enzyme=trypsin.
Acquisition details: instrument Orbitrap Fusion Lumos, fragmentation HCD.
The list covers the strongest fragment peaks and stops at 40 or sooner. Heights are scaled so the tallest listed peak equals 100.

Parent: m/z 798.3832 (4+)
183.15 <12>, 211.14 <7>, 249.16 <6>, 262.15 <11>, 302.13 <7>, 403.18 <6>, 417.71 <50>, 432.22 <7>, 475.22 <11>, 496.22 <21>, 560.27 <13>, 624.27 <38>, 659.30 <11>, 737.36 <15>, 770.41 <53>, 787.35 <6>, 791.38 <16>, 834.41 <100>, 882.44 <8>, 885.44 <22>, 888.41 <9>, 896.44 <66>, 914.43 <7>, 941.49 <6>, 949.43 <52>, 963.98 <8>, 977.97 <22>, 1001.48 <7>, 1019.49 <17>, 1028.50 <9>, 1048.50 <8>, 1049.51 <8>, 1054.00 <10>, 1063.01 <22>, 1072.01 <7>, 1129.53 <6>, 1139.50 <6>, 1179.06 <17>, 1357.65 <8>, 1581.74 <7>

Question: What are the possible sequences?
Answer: DSGDGKVQTLGAVEHSPLYTSVDPLQSM[Oxidation]SR 0.99

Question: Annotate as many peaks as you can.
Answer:
- y7, 834.41
- b18(2+), 896.44
- y7-CH4SO, 770.41
- y8, 949.43
- y7(2+), 417.71
- y5, 624.27
- y8-CH4SO, 885.44
- b21-H2O(2+), 1063.01
- b19(2+), 977.97
- y4, 496.22
- b20-H2O(2+), 1019.49
- b23(2+), 1179.06
- b16(2+), 791.38
- y6, 737.36
- b17(3+), 560.27
- int(PL-CO), 183.15
- y2, 262.15
- b7, 659.30
- y8(2+), 475.22
- b20(2+), 1028.50
- y9 iso1, 1049.51
- b14, 1357.65
- y9, 1048.50
- y4-CH4SO, 432.22
- int(SVD), 302.13
- b21(2+), 1072.01
- int(PL), 211.14
- b10, 1001.48
- b16, 1581.74
- b12, 1129.53
- b8, 787.35
- int(TSVD), 403.18

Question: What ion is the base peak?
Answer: Assignment for m/z 834.41: y7, i.e. the last 7 residues (PLQSMSR), charge 1+.